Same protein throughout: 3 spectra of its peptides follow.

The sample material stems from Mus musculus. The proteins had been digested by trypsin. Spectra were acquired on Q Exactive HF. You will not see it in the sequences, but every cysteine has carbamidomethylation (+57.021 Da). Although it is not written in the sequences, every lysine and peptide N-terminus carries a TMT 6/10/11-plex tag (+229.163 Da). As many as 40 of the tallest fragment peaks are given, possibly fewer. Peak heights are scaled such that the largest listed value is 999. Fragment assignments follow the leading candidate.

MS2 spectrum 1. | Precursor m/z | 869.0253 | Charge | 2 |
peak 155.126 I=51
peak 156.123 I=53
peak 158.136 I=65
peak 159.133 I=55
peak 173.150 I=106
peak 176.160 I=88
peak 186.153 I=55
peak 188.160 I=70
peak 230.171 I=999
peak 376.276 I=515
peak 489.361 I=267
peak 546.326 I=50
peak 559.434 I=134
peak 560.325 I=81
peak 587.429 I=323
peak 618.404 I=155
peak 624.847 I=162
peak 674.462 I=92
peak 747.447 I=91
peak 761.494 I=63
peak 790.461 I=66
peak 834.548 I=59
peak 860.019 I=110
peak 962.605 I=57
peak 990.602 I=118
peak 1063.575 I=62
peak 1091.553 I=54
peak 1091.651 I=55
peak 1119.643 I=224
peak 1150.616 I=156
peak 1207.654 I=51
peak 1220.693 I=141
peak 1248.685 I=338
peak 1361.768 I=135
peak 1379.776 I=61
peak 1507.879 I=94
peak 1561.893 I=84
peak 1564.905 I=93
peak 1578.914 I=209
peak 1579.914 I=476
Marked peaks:
y1	376.28
y2	489.36
y3	618.40
y4	747.45
y8	1150.62
b1	587.43
b2	674.46
b3	761.49
b5	990.60
b6	1119.64
b6 2+	560.33
b7	1248.69
b7 2+	624.85
b8	1361.77
a1	559.43
a5	962.61
a6	1091.65
a7	1220.69
precursor-H2O 2+	860.02
whole tag	230.17
Top candidate: KSSTQEEIK, probability 0.99

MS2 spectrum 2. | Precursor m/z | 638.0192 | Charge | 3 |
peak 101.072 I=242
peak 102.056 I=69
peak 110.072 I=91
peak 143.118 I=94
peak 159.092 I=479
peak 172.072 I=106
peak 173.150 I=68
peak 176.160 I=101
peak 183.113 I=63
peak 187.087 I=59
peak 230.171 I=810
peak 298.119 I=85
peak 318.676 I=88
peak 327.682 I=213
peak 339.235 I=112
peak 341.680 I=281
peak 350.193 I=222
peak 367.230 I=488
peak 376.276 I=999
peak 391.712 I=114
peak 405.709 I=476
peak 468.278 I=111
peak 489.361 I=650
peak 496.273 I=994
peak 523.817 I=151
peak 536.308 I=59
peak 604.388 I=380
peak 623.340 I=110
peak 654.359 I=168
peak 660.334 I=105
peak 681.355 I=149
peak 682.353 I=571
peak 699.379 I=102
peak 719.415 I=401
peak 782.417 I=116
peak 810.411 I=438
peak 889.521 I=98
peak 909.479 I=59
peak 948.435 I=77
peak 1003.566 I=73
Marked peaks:
y1	376.28
y2	489.36
y3	604.39
y4	719.42
y6	889.52
y7	1003.57
b1	367.23
b2	496.27
b3	682.35
b3 2+	341.68
b4	810.41
b4 2+	405.71
b5	909.48
a1	339.24
a2	468.28
a3	654.36
a4	782.42
internal-NG	172.07
Q immonium	101.07
E immonium	102.06
H immonium	110.07
W immonium	159.09
whole tag	230.17
Top candidate: HEWQVNGLDDIK, probability 0.99

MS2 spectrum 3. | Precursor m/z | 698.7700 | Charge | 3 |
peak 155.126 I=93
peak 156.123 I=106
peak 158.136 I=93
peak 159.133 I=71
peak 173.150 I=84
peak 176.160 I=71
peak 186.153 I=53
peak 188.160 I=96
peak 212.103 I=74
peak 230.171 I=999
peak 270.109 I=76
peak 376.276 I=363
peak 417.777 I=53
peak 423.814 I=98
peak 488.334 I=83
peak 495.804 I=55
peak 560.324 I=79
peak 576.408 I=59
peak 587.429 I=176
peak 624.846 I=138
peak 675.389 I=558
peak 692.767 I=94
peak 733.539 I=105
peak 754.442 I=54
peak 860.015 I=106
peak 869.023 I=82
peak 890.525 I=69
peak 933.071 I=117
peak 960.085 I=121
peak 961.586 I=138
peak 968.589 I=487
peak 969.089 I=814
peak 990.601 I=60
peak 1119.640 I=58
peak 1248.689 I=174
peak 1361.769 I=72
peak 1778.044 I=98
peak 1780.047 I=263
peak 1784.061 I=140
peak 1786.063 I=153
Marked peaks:
y1	376.28
y2	733.54
y3 2+	423.81
y4 2+	488.33
y9 2+	754.44
b1	587.43
b5	990.60
b5 2+	495.80
b6	1119.64
b6 2+	560.32
b7	1248.69
b7 2+	624.85
b8	1361.77
b9 2+	860.02
precursor-H2O 3+	692.77
whole tag	230.17
Top candidate: KSSTQEEIKK, probability 0.99

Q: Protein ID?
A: Cofilin-2 (Cfl2, P45591).

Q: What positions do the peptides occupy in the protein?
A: KSSTQEEIK (22-30), KSSTQEEIKK (22-31), HEWQVNGLDDIK (133-144).

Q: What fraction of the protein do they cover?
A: The peptides include 22 of the 166 residues of the protein (13%).